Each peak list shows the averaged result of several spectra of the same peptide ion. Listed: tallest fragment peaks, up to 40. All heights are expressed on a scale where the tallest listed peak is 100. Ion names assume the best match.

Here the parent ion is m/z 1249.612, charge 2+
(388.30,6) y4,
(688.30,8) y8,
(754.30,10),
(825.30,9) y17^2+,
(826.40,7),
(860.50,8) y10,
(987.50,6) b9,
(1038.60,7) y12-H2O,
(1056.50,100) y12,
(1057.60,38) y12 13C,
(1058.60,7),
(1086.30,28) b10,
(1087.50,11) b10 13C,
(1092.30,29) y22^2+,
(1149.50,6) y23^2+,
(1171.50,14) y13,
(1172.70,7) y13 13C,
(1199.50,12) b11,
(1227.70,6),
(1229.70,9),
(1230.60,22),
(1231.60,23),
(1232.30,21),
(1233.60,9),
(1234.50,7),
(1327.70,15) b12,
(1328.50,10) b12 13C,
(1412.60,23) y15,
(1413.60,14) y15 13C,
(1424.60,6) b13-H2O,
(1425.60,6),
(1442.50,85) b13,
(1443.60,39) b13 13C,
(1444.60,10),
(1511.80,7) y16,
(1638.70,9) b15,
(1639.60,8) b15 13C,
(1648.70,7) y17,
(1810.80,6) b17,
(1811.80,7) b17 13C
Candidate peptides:
- LSDSSSWSHVLQDPVTAGAGDAGLK - highly likely
Modified residues: none
Calculated mass: 2497.2085 Da
Matched intensity: 79%
Order not shown by the fragments: L1-S2, S4-S8, P14-V15, T16-A17, G18-D21, A22-K25

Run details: The sample material stems from Rattus norvegicus. Fragment ions were generated by CID. Expect fragment mass errors of up to 0.5 m/z.